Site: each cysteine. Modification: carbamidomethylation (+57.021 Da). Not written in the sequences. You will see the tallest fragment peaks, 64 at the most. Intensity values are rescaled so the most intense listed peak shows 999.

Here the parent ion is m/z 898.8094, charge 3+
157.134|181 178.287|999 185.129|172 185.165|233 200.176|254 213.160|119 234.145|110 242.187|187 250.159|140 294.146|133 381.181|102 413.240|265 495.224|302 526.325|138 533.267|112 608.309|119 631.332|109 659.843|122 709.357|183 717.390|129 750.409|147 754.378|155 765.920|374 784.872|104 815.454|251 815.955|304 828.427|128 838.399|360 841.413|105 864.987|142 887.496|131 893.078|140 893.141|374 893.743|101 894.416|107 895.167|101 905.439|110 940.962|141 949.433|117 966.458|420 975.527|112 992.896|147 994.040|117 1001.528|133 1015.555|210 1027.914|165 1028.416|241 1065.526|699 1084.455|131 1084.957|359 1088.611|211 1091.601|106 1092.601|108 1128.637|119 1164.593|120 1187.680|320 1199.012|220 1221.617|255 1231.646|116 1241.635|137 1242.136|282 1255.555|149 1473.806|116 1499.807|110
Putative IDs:
1. VLPITIHGDAAVTGQGVVQETLNM[Oxidation]SK: confident
Mods: oxidation on M24
Chemical formula: C116H196N32O39S
Error: +0.2 ppm
Intensity explained: 49%
Backbone bonds with an ion: 13 of 25
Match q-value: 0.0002
From protein: 2-oxoglutarate dehydrogenase E1 component (sucA, P0AFG5)
Protein positions: 349-374
Species: Escherichia coli
Measured neutral mass: 2693.406 Da
Residues the ladder does not order: V1-L2, P3-A11, T13-Q15, S25-K26
Peak identities: y2 = 234.15, y3 = 381.18, y4 = 495.22, y5 = 608.31, y6 = 709.36, y7 = 838.40, y8 = 966.46, y9 = 1065.53, y9++ = 533.27, y10 = 1164.59, y11 = 1221.62, y14++ = 754.38, y24++ = 1241.64, b2 = 213.16, b11 = 1088.61, b12 = 1187.68, b15 = 1473.81, b16++ = 765.92, b17++ = 815.45, b18++ = 864.99, y8-NH3 = 949.43, y9-CH4SO = 1001.53, b22-H2O++ = 1091.60, a2 = 185.17, precursor-NH3+++ = 893.14, b17++ 13C = 815.96, y24++ 13C = 1242.14

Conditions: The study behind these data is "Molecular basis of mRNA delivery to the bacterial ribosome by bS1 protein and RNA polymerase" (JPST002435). The material is from Escherichia coli. Sample conditions: fraction: peptide SEC fraction 7. For digestion, trypsin was used. For these measurements the instrument was Orbitrap Fusion Lumos and fragmentation was done by HCD.